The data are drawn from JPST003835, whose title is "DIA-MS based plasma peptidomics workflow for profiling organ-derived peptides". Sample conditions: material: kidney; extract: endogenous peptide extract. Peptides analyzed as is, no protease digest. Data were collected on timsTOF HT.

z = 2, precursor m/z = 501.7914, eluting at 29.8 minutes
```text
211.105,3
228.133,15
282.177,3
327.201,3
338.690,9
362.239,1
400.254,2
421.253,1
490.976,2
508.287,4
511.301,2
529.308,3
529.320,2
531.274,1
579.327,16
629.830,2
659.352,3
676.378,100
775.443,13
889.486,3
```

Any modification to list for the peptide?
None to report.

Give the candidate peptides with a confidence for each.
#1 LNVPASVRF (confidence 0.99)

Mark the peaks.
y6+	676.38
y5+	579.33
b2+	228.13
y7+	775.44
y6++	338.69
y4+	508.29
b2-NH3+	211.11
b3+	327.20
y8+	889.49
y6-NH3+	659.35
PASVR internal	511.30
y3+	421.25